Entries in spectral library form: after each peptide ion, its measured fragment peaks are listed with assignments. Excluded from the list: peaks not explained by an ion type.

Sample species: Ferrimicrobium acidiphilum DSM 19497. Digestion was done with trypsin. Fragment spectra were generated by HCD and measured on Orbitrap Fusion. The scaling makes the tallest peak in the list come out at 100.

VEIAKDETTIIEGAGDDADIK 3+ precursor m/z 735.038
199.182	1 int(II-CO);
201.124	5 a2;
215.140	6 int(TI);
227.178	1 int(II);
229.119	15 b2;
243.135	7 int(EI);
260.199	6 y2;
300.158	5 int(IEG);
342.205	4 b3;
375.228	4 y3;
413.242	3 b4;
446.266	6 y4;
485.251	9 b9-H2O^2;
494.255	4 b9^2;
541.336	2 b5;
541.794	14 b10-H2O^2;
543.262	1 y11-H2O^2;
550.800	7 b10^2;
552.269	5 y11^2;
561.291	8 y5;
607.345	4 b11^2;
656.367	2 b6;
671.859	3 b12^2;
676.320	10 y6;
700.370	2 b13^2;
700.867	2 b13^2 13C;
727.380	2 b14-NH3^2;
733.342	46 y7;
785.418	3 b7;
804.381	20 y8;
843.391	2 y9-H2O;
861.402	100 y9;
886.456	5 b8;
931.462	2 y18^2;
969.497	30 b9-H2O;
972.435	14 y10-H2O;
987.507	47 b9;
990.444	66 y10;
1082.579	18 b10-H2O;
1100.591	57 b10;
1103.528	29 y11;
1213.674	9 b11
Certainty: very high, 99%

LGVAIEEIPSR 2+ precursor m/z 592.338
143.118	1 a2;
157.133	3 int(AI-CO);
171.112	10 b2;
175.119	2 y1;
185.128	3 int(AI);
228.134	7 int(GVA);
243.135	1 int(IE);
262.151	3 y2;
270.181	25 b3;
284.196	2 int(VAI);
313.223	13 a4;
341.218	32 b4;
342.178	2 y3-NH3;
359.204	33 y3;
372.176	2 int(IEE);
422.232	5 y7^2;
426.308	11 a5;
443.211	1 int(AIEE);
454.302	8 b5;
457.752	3 y8^2;
472.288	17 y4;
507.283	3 y9^2;
601.332	29 y5;
694.370	1 b7-H2O;
730.374	100 y6;
825.468	4 b8;
843.458	70 y7;
896.474	3 y8-H2O;
914.494	78 y8;
1013.559	5 y9;
1070.584	16 y10
Certainty: very high, 99%

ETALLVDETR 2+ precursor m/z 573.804
213.087	16 b2-H2O;
276.168	22 y2;
284.124	27 b3-H2O;
302.134	23 b3;
397.207	26 b4-H2O;
405.211	32 y3;
520.238	72 y4;
601.299	12 y5-H2O;
619.305	100 y5;
732.391	91 y6;
845.480	24 y7;
916.514	28 y8
Certainty: very high, 99%

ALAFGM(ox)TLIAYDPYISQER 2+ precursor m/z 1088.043
256.166	10 b3;
519.253	16 y4;
543.294	7 b6-CH4SO;
708.341	9 b7;
757.431	10 b8-CH4SO;
777.396	6 y6-H2O;
803.421	17 b8-H2O;
821.421	15 b8;
892.455	85 y7;
916.491	8 b9-H2O;
934.515	15 b9;
1005.542	7 b10;
1007.484	37 y8;
1170.547	51 y9;
1241.583	100 y10;
1354.667	68 y11;
1467.756	16 y12;
1568.810	15 y13;
1772.878	9 y15
Certainty: very high, 99%

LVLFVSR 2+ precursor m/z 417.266
120.080	3 imm F;
175.118	10 y1;
185.164	52 a2;
213.159	20 b2;
233.164	7 int(LF-CO);
245.124	6 y2-NH3;
261.159	7 int(LF);
262.151	4 y2;
344.192	4 y3-NH3;
361.220	13 y3;
508.288	34 y4;
604.347	3 y5-NH3;
621.372	100 y5;
720.442	10 y6
Certainty: very high, 99%